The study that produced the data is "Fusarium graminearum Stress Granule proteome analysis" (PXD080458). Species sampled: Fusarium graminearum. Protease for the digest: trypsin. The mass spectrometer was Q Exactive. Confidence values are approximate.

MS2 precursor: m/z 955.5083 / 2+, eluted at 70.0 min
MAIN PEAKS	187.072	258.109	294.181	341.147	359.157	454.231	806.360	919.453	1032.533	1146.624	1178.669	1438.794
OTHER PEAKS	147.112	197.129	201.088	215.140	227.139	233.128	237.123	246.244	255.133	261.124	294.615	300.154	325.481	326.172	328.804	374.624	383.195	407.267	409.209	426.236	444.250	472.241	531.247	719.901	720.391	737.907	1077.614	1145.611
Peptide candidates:
1. GEATLPYTSLEDIIIFK (0.99)
Molecular formula: C89H140N18O28; Calculated monoisotopic mass: 1909.0084 Da; Error: -3.3 ppm; Bond coverage: 9 of 16; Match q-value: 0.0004; Neutral mass: 1909.002 Da; Order not fixed by the main ion series: G1-E2, P6-Y7, S9-I14
Explained peaks: 1438.794 (y(12)), 341.147 (b(4)-H2O), 187.072 (b(2)), 359.157 (b(4)), 258.109 (b(3)), 294.181 (y(2)), 454.231 (b(5)-H2O), 1178.669 (y(10)), 444.250 (a(5)), 719.901 (y(12)++), 261.124 (PY internal), 1077.614 (y(9)), 407.267 (y(3)), 472.241 (b(5)), 201.088 (EA internal), 233.128 (PY-CO internal), 147.112 (y(1)), 197.129 (TL-H2O internal), 215.140 (TL internal)